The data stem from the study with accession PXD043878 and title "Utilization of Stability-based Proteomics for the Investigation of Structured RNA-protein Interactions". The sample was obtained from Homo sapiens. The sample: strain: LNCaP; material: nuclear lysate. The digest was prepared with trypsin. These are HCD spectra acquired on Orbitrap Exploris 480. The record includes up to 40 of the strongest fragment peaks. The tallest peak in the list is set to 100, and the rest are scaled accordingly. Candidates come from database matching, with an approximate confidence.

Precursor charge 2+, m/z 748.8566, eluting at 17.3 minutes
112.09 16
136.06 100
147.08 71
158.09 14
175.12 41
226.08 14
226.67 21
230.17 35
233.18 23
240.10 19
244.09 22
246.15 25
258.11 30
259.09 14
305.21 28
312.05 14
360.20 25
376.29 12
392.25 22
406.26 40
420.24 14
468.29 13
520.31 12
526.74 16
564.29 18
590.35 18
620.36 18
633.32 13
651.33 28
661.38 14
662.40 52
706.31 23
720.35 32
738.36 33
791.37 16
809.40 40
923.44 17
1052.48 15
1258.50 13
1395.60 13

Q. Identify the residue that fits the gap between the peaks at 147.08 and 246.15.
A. The residue mass of valine (V) is 99.07, which matches the gap of 99.07.

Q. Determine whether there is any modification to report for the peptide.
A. Yes. Modification entry: a TMTpro tag on the N-terminus.

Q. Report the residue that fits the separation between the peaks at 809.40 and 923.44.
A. Taking the difference yields 114.04, in agreement with asparagine (N), residue mass 114.04.

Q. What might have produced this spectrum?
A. [TMTpro]-DSGSSANEQAVQ
Reliability: very strong, 99%

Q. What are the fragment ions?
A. y1+ 147.08, b6+ 809.40, b5+ 738.36, b5-H2O+ 720.35, b4+ 651.33, whole tag 305.21, y2+ 246.15, a1+ 392.25, b3+ 564.29, b7+ 923.44, b8+ 1052.48, b1+ 420.24, b4-H2O+ 633.32

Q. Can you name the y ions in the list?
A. y1 and y2.

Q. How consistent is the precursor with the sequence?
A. We calculate m/z 748.8610, so the error is -5.9 ppm.

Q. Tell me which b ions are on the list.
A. b1, b3, b4, b5, b6, b7 and b8.

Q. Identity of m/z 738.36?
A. Ion: b5+. m/z: 738.36. Corresponds to the first 5 residues (DSGSS), charge 1+.